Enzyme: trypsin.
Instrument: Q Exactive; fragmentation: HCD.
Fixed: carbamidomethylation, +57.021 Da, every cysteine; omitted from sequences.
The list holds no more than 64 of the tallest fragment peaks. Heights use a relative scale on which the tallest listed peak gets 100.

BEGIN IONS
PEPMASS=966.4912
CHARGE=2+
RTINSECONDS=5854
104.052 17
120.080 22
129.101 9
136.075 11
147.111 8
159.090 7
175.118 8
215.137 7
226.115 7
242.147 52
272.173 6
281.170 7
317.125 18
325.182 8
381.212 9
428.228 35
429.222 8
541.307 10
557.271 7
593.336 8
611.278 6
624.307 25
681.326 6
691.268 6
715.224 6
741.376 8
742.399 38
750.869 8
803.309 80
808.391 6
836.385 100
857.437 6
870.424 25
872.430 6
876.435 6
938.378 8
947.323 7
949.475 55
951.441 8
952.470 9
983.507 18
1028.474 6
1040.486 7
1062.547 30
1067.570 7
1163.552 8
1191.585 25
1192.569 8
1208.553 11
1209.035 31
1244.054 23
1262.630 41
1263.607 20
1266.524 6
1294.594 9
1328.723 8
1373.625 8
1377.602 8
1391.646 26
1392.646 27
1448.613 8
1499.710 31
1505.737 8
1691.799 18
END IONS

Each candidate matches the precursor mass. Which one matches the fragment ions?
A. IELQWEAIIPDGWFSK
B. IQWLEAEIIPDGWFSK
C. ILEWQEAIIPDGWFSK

B; IQWLEAEIIPDGWFSK.

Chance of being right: 99%
Annotated peaks:
m/z 120.080: imm. F
m/z 129.101: y(1)-18
m/z 147.111: y(1)
m/z 159.090: imm. W
m/z 242.147: b(2)
m/z 381.212: y(3)
m/z 428.228: b(3)
m/z 541.307: b(4)
m/z 624.307: y(5)
m/z 741.376: b(6)
m/z 836.385: y(7)
m/z 870.424: b(7)
m/z 949.475: y(8)
m/z 983.507: b(8)
m/z 1062.547: y(9)
m/z 1191.585: y(10)
m/z 1262.630: y(11)